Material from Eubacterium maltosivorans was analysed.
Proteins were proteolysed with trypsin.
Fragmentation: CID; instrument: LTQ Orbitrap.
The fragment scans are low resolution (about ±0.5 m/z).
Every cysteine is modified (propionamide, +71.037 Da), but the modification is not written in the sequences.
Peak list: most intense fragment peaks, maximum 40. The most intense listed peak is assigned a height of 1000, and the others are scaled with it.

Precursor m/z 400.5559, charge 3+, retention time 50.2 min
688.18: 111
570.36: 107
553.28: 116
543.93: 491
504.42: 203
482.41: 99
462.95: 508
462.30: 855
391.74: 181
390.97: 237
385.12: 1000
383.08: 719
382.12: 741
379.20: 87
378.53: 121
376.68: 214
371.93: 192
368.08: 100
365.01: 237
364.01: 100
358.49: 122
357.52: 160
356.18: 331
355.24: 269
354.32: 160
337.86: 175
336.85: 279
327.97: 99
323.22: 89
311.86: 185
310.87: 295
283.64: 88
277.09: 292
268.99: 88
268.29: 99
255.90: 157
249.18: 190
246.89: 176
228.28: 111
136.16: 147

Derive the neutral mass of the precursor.
1198.646 Da [(m/z − 1.00728) × 3].

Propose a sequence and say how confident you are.
LYDVGVAGIHR
Confidence: probable

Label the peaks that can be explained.
y9^2 (462.30); y10^2 (543.93); y5^2 or b2 (277.09); y7^2 (355.24); a3 (364.01); b8-H2O^2 (379.20)